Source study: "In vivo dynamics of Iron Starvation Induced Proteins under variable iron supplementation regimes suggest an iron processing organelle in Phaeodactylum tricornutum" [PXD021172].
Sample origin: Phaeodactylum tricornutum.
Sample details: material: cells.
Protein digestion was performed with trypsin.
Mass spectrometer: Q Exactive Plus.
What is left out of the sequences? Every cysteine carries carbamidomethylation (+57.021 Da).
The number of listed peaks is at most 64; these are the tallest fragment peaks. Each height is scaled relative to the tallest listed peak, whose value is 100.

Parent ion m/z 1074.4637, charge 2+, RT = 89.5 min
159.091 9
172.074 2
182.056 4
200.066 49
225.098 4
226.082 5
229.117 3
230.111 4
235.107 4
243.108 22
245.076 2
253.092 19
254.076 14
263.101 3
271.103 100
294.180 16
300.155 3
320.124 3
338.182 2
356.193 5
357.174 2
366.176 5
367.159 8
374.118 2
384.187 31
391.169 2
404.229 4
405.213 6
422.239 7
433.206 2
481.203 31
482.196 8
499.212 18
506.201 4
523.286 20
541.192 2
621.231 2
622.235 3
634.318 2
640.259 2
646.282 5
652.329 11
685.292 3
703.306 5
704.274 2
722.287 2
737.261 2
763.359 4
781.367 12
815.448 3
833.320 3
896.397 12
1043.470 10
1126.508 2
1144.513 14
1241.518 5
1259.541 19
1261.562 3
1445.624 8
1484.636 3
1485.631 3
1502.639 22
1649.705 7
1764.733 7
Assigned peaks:
294.180 → y2 +FK
422.239 → y3 +Q
523.286 → y4 +T
652.329 → y5 +E
781.367 → y6 +E
896.397 → y7 +D
1043.470 → y8 +F
1144.513 → y9 +T
1259.541 → y10 +D
1445.624 → y11 +W
1502.639 → y12 +G
1649.705 → y13 +F
1764.733 → y14 +D
200.066 → b2 +[Formyl]-NG
271.103 → b3 +A
384.187 → b4 +I
499.212 → b5 +D
646.282 → b6 +F
703.306 → b7 +G
404.229 → y3-H2O
405.213 → y3-NH3
634.318 → y5-H2O
763.359 → y6-H2O
1126.508 → y9-H2O
1241.518 → y10-H2O
1484.636 → y12-H2O
182.056 → b2-H2O
253.092 → b3-H2O
254.076 → b3-NH3
366.176 → b4-H2O
367.159 → b4-NH3
481.203 → b5-H2O
685.292 → b7-H2O
172.074 → a2
243.108 → a3
356.193 → a4
229.117 → internal ID
230.111 → internal TQ
235.107 → internal DF-CO
245.076 → internal DE
263.101 → internal DF
300.155 → internal AID
320.124 → internal DFG
357.174 → internal GAID
374.118 → internal DEE
433.206 → internal IDFG
506.201 → internal DFGW
159.091 → imm(W)
1485.631 → y12-H2O 13C
Proposed peptide: [Formyl]-NGAIDFGWDTFDEETQFK (weak)
Observed mass: 2146.913 Da